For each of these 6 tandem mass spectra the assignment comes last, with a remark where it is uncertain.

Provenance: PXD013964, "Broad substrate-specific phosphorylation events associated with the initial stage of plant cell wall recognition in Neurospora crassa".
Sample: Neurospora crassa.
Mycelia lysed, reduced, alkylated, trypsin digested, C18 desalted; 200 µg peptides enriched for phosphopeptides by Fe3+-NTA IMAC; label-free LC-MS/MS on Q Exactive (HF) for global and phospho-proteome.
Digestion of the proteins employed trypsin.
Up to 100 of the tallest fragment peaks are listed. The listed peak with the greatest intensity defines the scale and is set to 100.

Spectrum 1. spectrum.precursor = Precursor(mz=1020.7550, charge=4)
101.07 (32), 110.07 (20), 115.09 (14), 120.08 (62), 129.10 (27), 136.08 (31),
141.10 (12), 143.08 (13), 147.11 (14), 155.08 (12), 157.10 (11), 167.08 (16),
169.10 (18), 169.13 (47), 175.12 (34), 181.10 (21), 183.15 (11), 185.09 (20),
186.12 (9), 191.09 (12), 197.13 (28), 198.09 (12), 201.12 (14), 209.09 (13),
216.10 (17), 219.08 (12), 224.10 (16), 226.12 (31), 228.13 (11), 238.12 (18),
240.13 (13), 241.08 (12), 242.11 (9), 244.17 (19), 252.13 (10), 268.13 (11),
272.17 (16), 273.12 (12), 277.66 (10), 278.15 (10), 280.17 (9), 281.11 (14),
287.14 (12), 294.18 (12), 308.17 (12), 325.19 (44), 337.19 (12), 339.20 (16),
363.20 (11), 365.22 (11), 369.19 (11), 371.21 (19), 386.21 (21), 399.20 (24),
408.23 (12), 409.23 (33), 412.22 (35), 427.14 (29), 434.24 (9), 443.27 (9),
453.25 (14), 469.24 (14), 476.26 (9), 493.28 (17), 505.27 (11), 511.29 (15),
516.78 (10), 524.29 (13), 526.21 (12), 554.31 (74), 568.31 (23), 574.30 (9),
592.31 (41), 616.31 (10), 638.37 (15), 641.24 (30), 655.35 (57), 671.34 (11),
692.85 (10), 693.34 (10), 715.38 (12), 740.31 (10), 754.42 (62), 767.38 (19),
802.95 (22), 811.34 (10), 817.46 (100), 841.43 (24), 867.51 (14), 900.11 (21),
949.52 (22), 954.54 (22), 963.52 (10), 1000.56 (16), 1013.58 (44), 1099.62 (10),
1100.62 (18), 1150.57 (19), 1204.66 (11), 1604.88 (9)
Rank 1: KPATM(ox)S(ph)TLGIVEDTPASPTLGPSYLQEDGASLVTPAPNR as its M+2 isotope 0.25 / KPAT(ph)M(ox)STLGIVEDTPASPTLGPSYLQEDGASLVTPAPNR as its M+2 isotope 0.15 / KPATM(ox)ST(ph)LGIVEDTPASPTLGPSYLQEDGASLVTPAPNR as its M+2 isotope 0.15
Peak identities under the best match: {"imm. Q": 101.07, "imm. Y": 136.08, "y1": 175.12, "y5²⁺": 277.66, "b3-NH3": 280.17, "y3-NH3": 369.19, "y3": 386.21, "y5": 554.31, "y6": 655.35, "b13-H3PO4²⁺": 671.34, "y7": 754.42, "y8": 867.51, "y9": 954.54}

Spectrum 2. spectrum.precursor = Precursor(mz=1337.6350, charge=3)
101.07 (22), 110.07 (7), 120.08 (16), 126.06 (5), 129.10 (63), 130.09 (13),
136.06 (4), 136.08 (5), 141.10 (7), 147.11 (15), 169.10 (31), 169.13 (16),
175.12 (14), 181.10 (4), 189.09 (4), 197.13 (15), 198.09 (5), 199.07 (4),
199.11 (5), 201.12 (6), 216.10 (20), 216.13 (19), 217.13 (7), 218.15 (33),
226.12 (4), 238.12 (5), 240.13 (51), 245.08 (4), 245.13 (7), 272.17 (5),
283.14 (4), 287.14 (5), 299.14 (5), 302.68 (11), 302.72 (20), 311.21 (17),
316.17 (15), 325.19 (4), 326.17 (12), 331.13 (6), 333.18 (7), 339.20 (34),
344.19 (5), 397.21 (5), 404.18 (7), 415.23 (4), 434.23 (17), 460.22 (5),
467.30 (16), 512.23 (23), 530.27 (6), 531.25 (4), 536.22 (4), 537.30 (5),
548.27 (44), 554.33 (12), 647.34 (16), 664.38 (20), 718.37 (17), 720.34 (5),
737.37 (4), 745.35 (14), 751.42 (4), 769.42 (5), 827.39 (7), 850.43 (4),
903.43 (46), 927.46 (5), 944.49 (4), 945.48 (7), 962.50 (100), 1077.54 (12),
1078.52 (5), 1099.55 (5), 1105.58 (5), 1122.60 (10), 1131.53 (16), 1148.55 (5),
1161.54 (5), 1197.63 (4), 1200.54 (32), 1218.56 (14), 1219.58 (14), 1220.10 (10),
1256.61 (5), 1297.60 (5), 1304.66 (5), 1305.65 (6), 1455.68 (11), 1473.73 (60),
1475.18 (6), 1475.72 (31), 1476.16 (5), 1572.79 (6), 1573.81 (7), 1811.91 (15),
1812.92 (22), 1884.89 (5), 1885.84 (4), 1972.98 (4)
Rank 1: TGQSATSNRPMSPASITS(ph)Q(deam)SKPAAVPVEADPFAVNTDAK as its M+1 isotope 0.50 / TGQSATSNRPMSPAS(ph)ITSQSKPAAVPVEADPFAVNTDAK as its M+2 isotope 0.10 / TGQSATSNRPMSPASITS(ph)QSKPAAVPVEADPFAVNTDAK as its M+2 isotope 0.10 / TGQSATSNRPMSPASITSQS(ph)KPAAVPVEADPFAVNTDAK as its M+2 isotope 0.05
Peak identities under the best match: {"imm. Q": 101.07, "imm. F": 120.08, "y1-H2O": 129.10, "y1-NH3": 130.09, "int. PA-CO": 141.10, "y1": 147.11, "int. PA": 169.10, "int. VP-CO": 169.13, "int. TS": 189.09, "int. VP": 197.13, "int. QS-H2O": 198.09, "y2-NH3": 201.12, "int. QS": 216.10, "int. SK": 216.13, "int. PF-CO": 217.13, "y2": 218.15, "int. PAA": 240.13, "int. PF": 245.13, "b3": 287.14, "int. PFA": 316.17, "int. PVE": 326.17, "int. NTD": 331.13, "y3": 333.18, "int. PAAV": 339.20, "int. PFAV": 415.23, "y4": 434.23, "y5-H2O": 530.27, "y5-NH3": 531.25, "y5": 548.27, "y6": 647.34, "y7": 718.37, "y14²⁺": 737.37, "b9": 903.43, "y9-H2O": 944.49, "y9-NH3": 945.48, "y9": 962.50, "y10": 1077.54, "b11": 1131.53, "y11": 1148.55, "b12-H2O": 1200.54, "b12": 1218.56, "b25-H3PO4²⁺": 1220.10, "b13-H2O": 1297.60, "precursor-H3PO4³⁺": 1304.66, "b15-H2O": 1455.68, "y14": 1473.73, "b30-H3PO4²⁺": 1475.72, "y15": 1572.79, "y18": 1811.91, "y18 13C": 1812.92, "b19-H3PO4": 1885.84}

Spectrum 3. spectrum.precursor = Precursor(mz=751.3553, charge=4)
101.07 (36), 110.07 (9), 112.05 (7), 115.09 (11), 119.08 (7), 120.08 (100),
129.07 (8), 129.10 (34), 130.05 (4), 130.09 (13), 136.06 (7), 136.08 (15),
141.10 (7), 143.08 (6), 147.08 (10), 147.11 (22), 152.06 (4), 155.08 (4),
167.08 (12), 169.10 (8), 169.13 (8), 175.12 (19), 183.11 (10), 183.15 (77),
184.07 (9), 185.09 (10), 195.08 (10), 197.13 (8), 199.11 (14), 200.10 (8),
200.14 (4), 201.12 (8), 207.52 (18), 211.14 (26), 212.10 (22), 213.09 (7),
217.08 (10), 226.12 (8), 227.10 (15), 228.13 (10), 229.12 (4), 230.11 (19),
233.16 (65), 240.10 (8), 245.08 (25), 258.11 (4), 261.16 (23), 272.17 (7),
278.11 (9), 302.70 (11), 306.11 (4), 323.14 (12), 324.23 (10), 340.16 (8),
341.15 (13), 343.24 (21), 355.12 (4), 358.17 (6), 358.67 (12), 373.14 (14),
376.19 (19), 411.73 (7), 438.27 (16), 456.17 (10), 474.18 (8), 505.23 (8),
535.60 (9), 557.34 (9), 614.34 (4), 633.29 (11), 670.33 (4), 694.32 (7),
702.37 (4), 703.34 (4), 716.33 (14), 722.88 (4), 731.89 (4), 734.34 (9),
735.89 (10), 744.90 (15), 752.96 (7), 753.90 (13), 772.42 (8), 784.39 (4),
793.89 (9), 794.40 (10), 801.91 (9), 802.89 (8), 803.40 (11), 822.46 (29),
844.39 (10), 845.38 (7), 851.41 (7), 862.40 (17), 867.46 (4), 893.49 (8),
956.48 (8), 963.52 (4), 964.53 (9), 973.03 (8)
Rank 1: FLDEQTQPILNPET(ph)EKTSRPSS(ph)PVK as its M+1 isotope 0.25 / FLDEQTQPILNPETEKT(ph)SRPSS(ph)PVK as its M+1 isotope 0.20 / FLDEQTQPILNPETEKTS(ph)RPSS(ph)PVK as its M+1 isotope 0.20 / FLDEQTQPILNPETEKTSRPS(ph)S(ph)PVK as its M+1 isotope 0.05
Peak identities under the best match: {"imm. Q": 101.07, "imm. F": 120.08, "y1-H2O": 129.10, "y1-NH3": 130.09, "y1": 147.11, "a2": 233.16, "b2": 261.16, "int. NPE-H2O": 323.14, "int. PIL": 324.23, "int. NPE": 341.15, "y3": 343.24, "int. DEQ-H2O": 355.12, "int. DEQ": 373.14, "b3": 376.19, "int. PILN": 438.27, "int. DEQT": 474.18, "b4": 505.23, "b5": 633.29, "y6": 694.32, "b6-H2O": 716.33, "b6": 734.34, "y14-H3PO4²⁺": 802.89, "y14-H3PO4²⁺ 13C": 803.40, "b7-H2O": 844.39, "b7-NH3": 845.38, "b7": 862.40}

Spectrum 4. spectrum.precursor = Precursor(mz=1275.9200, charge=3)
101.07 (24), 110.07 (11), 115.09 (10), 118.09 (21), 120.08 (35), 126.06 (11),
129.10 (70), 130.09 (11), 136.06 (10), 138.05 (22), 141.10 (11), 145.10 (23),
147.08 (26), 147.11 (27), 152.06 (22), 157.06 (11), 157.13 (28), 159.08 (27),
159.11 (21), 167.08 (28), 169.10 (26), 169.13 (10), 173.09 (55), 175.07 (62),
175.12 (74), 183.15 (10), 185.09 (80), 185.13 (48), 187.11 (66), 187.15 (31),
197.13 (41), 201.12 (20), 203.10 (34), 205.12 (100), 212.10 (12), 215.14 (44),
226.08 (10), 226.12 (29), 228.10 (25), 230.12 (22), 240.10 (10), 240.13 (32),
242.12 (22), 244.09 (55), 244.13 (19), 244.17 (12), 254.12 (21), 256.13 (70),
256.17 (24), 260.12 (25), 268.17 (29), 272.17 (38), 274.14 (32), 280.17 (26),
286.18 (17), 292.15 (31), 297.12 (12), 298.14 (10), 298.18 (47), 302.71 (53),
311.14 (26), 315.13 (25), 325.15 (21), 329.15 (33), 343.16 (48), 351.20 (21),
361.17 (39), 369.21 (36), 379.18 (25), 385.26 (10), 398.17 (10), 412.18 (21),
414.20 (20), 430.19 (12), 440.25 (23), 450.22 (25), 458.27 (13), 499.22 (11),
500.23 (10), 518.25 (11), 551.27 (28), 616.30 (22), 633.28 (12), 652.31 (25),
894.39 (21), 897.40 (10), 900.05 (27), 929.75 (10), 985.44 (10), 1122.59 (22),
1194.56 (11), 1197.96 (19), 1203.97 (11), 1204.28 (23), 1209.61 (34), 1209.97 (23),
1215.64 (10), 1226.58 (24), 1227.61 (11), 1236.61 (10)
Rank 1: LTTSDDNGGAASGS(ph)PTTEKVTDTTGSTTAALALTTASSSV as its M+1 isotope 0.45 / LTTSDDNGGAAS(ph)GSPTTEKVTDTTGSTTAALALTTASSSV as its M+1 isotope 0.15 / LTTSDDNGGAASGSPTTEKVTDTTGS(ph)TTAALALTTASSSV as its M+1 isotope 0.05
Peak identities under the best match: {"y1": 118.09, "y2-H2O": 187.11, "a2": 187.15, "b2-H2O": 197.13, "y2": 205.12, "int. AAS-H2O": 212.10, "b2": 215.14, "int. TAA-H2O": 226.12, "int. AAS": 230.12, "int. TTG-H2O": 242.12, "int. TAA": 244.13, "int. AAL": 256.17, "int. TTG": 260.12, "int. ALT-H2O": 268.17, "y3-H2O": 274.14, "int. ALT": 286.18, "y3": 292.15, "b3-H2O": 298.18, "y4-H2O": 361.17, "y4": 379.18, "y5": 450.22, "int. TEKV": 458.27, "b5-H2O": 500.23, "b5": 518.25, "y6": 551.27, "b6": 633.28, "y7": 652.31, "b20²⁺": 985.44}

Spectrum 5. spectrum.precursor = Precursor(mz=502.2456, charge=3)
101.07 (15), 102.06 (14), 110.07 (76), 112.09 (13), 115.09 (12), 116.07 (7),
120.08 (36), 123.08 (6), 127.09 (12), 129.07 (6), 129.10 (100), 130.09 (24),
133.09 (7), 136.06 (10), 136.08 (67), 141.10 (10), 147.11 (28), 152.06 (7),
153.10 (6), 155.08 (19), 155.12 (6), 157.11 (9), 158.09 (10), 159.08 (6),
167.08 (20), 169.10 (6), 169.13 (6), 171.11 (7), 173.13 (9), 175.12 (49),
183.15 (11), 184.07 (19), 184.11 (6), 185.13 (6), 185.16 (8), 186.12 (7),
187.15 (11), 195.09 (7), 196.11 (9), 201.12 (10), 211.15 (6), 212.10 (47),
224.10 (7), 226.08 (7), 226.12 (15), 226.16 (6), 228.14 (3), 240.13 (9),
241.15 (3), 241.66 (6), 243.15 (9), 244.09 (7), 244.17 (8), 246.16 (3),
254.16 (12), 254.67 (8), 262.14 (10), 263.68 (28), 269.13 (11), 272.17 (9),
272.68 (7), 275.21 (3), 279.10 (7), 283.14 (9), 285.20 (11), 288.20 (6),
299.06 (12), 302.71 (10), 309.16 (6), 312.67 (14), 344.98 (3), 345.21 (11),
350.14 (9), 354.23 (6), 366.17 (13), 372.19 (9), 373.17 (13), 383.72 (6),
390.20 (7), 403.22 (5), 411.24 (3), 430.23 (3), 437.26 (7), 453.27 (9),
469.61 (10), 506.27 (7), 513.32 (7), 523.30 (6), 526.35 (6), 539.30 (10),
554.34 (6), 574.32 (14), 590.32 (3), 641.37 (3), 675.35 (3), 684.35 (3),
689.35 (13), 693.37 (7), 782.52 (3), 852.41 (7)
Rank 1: RKS(ph)TVYDALQDK as its M+1 isotope 0.55 / RKST(ph)VYDALQDK as its M+1 isotope 0.35 / RKSTVY(ph)DALQDK as its M+1 isotope 0.05
Peak identities under the best match: {"imm. Q": 101.07, "imm. R-NH3": 112.09, "y1-H2O": 129.10, "y1-NH3": 130.09, "imm. Y": 136.08, "y1": 147.11, "b4-H3PO4²⁺": 228.14, "y2": 262.14, "b2": 285.20, "b3-H3PO4": 354.23, "y3-H2O": 372.19, "y3-NH3": 373.17, "y3": 390.20, "b5-H3PO4": 554.34, "y5": 574.32, "y6": 689.35, "y7": 852.41}

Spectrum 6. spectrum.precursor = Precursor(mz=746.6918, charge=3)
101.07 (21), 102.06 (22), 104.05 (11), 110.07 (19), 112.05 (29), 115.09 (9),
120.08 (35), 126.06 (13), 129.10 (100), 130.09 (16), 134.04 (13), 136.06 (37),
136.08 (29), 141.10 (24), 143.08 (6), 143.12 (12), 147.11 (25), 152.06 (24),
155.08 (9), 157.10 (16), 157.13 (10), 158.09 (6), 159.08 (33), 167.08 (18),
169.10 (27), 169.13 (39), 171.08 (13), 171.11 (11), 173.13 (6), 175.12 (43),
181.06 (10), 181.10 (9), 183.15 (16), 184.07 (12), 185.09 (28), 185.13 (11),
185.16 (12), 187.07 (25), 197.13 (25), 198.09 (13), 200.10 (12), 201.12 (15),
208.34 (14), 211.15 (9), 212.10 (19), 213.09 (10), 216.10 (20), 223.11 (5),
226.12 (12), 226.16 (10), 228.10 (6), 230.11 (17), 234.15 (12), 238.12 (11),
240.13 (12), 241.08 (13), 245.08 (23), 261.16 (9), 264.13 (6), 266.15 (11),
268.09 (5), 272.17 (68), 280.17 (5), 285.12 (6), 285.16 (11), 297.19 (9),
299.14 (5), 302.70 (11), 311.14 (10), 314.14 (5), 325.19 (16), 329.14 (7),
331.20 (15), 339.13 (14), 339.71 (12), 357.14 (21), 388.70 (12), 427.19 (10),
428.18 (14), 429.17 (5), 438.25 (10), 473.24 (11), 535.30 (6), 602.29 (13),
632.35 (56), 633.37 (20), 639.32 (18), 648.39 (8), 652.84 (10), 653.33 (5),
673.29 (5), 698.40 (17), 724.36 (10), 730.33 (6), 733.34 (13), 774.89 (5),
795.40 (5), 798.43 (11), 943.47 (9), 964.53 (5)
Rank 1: QSSAAVSASTGDLGFKPPPS(ph)PR as its M+1 isotope 0.90
Formula: C93H150N27O35P
Intensity explained: 24%
Peak identities: {"a1": 101.07, "imm. F": 120.08, "y1-NH3": 158.09, "y1": 175.12, "b2-H2O": 198.09, "int. SAA-H2O": 212.10, "b2": 216.10, "int. SAA": 230.11, "y2": 272.17, "b3-H2O": 285.12, "b4-NH3": 357.14, "b5-H2O": 427.19, "b5-NH3": 428.18, "y4-H3PO4": 438.25, "y5-H3PO4": 535.30, "y6-H3PO4": 632.35, "y6": 730.33, "y9-H3PO4": 964.53}